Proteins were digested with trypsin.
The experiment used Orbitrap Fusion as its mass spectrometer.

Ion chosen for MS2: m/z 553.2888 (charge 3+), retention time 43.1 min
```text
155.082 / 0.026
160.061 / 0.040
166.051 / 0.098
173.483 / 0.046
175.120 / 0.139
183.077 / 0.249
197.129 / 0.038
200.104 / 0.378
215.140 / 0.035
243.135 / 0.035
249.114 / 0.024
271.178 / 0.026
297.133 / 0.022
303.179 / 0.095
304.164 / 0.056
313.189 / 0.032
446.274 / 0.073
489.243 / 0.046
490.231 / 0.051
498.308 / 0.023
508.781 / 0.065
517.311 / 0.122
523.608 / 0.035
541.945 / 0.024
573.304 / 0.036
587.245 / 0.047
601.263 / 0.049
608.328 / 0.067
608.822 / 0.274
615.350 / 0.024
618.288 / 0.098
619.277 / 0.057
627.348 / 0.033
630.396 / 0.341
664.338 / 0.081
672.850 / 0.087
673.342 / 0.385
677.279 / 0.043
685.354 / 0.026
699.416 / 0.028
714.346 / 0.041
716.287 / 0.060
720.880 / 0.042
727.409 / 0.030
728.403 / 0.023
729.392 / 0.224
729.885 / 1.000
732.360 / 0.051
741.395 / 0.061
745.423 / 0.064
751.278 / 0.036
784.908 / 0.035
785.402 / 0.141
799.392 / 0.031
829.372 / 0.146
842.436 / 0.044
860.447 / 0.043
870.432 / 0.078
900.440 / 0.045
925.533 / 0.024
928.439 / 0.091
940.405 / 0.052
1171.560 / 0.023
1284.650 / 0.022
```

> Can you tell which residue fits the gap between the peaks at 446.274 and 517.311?
A difference of 71.037 is observed; it matches alanine (A), residue mass 71.037.

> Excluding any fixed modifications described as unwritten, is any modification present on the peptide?
Yes, namely deamidation on N9.

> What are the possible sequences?
1. AQLEAERDN[+0.9840]LASALR: very high

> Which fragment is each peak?
y1: 175.120
b2-NH3: 183.077
b2: 200.104
internal LE-CO: 215.140
internal LE: 243.135
y2-NH3: 271.178
b3: 313.189
y4: 446.274
y9++: 508.781
y5: 517.311
y10++: 573.304
y11++: 608.822
y6: 630.396
y12-H2O++: 664.338
y12++: 673.342
y13-H2O++: 720.880
y7-H2O: 727.409
y7-NH3: 728.403
y13++: 729.885
y7: 745.423
y14-H2O++: 784.908
y14-NH3++: 785.402
y8-H2O: 842.436
y8: 860.447

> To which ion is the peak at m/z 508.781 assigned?
m/z 508.781, ion y9++, the last 9 residues (RDNLASALR), charge 2+.